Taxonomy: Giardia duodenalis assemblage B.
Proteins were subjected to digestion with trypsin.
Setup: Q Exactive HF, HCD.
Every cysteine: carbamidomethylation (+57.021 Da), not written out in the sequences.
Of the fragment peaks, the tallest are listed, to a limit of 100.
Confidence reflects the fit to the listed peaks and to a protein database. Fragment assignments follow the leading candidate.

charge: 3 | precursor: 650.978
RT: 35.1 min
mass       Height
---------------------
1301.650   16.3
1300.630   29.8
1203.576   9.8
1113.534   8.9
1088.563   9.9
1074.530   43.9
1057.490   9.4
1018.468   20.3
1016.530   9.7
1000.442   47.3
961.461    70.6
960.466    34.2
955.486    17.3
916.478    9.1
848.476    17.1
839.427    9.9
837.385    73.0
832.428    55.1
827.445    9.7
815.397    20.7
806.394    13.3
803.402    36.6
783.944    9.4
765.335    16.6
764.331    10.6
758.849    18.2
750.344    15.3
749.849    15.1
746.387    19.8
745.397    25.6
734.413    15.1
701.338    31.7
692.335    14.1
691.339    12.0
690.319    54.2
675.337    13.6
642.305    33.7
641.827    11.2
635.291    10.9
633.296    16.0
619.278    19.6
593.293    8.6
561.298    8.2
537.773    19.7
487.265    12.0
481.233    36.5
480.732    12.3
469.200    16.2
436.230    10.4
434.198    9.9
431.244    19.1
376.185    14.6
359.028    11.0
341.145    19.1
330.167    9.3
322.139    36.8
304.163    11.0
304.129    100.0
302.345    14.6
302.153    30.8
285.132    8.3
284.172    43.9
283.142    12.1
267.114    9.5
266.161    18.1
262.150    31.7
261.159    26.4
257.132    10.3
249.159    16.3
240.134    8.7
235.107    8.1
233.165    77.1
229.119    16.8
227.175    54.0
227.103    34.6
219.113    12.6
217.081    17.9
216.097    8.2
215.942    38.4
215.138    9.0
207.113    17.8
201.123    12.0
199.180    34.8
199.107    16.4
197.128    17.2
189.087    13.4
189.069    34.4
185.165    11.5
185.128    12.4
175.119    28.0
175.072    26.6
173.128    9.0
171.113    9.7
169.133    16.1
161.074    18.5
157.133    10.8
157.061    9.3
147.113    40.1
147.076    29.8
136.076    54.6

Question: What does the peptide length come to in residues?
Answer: 17 residues long.

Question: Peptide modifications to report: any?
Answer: No.

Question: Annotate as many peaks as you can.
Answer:
147.113 y1 +K
284.172 y2 +H
431.244 y3 +F
745.397 y6 +SNL
832.428 y7 +S
1074.530 y9 +NQ
537.773 y9^2+
1203.576 y10 +E
1300.630 y11 +P
701.338 y12^2+ +T
758.849 y13^2+ +D
815.397 y14^2+ +I
175.072 b2 +SS
322.139 b3 +F
266.161 y2-18
593.293 y10-18^2+
642.305 y11-17^2+
692.335 y12-18^2+
749.849 y13-18^2+
750.344 y13-17^2+
806.394 y14-18^2+
157.061 b2-18
304.129 b3-18
633.296 b6-18
147.076 a2
330.167 IDT internal
341.145 PEN internal
376.185 FID internal

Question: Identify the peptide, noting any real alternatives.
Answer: SSFIDTPENQSSNLFHK
Reliability: 0.99
Not ruled out: -

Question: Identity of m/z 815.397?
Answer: That's y14^2+ at m/z 815.397, in other words the last 14 residues (IDTPENQSSNLFHK), charge 2+.

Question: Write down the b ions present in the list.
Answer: b2 and b3.